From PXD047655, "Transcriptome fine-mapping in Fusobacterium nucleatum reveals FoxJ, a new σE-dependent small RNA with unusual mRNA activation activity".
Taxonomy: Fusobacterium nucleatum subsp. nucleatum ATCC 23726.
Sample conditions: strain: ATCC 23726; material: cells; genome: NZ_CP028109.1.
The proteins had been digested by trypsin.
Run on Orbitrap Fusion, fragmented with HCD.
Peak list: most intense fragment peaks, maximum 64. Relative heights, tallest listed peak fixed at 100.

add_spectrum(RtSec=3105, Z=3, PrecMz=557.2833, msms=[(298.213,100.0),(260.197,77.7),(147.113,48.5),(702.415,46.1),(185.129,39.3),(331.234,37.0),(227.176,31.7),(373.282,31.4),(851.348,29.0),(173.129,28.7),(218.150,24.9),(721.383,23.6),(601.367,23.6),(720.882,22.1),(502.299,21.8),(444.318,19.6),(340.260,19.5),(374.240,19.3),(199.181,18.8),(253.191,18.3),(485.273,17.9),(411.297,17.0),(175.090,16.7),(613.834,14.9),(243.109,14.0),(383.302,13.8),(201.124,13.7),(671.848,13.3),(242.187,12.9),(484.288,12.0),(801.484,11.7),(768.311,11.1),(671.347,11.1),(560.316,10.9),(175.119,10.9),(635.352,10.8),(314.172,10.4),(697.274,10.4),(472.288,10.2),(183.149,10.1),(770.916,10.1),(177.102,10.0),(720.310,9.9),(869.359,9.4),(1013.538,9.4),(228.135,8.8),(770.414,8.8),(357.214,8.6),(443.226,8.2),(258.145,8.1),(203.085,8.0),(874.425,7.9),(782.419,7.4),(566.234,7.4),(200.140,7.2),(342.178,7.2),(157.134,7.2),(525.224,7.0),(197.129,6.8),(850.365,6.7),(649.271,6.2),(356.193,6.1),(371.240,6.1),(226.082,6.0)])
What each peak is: y1 at 147.113, a2 at 175.090, b2 at 203.085, y2-H2O at 242.187, y2 at 260.197, internal-VQN at 342.178, internal-QNL at 356.193, y3-NH3 at 357.214, y3 at 374.240, internal-TVQN at 443.226, y4-H2O at 484.288, y4-NH3 at 485.273, y4 at 502.299, b5 at 525.224, y5 at 601.367, b7 at 697.274, y6 at 702.415, b8 at 768.311, y7 at 801.484, b9-H2O at 851.348, b9 at 869.359
Sequence: MAGQHGN(deam)ATVTVQNLK, probability 0.95
PTMs: deamidation on N7
Calculated monoisotopic mass: 1668.8254 Da
Precursor error: +1.6 ppm
Explained intensity: 37%
Bonds covered: 11 of 15
Protein: Large ribosomal subunit protein uL3 (rplC, Q8RIF5)
Residues whose order the peaks leave open: M1-A2, G3-H5, G6-N7